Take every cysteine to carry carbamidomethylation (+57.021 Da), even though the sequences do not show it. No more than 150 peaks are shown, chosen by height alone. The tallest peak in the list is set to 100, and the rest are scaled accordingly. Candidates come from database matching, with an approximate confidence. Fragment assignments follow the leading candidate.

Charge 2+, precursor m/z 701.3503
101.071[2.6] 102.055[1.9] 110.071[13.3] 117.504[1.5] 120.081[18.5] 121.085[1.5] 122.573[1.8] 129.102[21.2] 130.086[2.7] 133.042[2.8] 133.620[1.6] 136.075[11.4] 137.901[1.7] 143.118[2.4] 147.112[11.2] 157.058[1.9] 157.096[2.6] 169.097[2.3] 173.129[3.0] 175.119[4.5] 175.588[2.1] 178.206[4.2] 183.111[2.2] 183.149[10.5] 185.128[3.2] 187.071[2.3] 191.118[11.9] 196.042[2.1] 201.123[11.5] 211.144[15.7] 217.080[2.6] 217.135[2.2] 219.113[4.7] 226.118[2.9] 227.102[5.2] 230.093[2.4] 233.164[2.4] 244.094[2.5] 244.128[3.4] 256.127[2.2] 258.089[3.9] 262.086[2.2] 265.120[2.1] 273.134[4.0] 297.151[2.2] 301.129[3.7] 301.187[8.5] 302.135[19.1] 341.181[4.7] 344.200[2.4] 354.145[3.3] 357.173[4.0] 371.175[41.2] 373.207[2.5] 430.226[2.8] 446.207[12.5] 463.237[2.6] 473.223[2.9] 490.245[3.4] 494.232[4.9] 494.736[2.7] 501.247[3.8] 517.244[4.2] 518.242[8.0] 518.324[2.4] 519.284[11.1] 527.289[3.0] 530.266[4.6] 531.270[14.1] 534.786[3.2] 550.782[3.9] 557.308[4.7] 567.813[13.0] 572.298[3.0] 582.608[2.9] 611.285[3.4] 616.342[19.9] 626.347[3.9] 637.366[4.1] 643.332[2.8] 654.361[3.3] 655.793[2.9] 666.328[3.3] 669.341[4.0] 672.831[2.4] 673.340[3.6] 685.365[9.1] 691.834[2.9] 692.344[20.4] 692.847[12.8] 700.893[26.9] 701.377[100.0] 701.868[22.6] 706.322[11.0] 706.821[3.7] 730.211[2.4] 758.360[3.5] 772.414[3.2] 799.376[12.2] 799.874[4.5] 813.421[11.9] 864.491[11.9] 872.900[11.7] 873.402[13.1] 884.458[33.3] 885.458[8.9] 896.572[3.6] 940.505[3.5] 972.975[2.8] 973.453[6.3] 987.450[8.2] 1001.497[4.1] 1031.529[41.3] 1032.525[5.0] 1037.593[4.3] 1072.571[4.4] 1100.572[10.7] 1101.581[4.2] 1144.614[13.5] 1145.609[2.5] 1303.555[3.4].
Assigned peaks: 302.135 is y_3, 557.308 is y_5, 685.365 is y_6, 813.421 is y_7, 884.458 is y_8, 1031.529 is y_9, 1144.614 is y_10, 258.089 is b_2, 371.175 is b_3, 518.242 is b_4, 1001.497 is b_8, 501.247 is b_8^2, 1100.572 is b_9, 550.782 is b_9^2, 187.071 is y_2-18, 133.042 is a_1, 230.093 is a_2, 490.245 is a_4, 1072.571 is a_9, 692.344 is prec-18^2, 101.071 is imm(Q), 102.055 is imm(E), 120.081 is imm(F), 121.085 is imm(F) iso1, 692.847 is prec-18^2 iso1, 885.458 is y_8 iso1, 1032.525 is y_9 iso1, 1101.581 is b_9 iso1, 1145.609 is y_10 iso1
Peptide call: CPLFAQQRVPEG
Confidence in the match: 99%
Not ruled out: -
Modifications: only the fixed ones
Precursor mass error: -0.7 ppm
Share of listed intensity explained: 33%
Backbone bonds with an ion: 8 of 11
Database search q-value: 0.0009
Neutral mass: 1400.686 Da
Order not shown by the fragments: C1-P2, P10-G12

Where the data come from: Conditions of this sample: run type: standard; material: synthetic tryptic peptide pool. Setup: Orbitrap Fusion ETD, HCD. Material: synthetic peptides.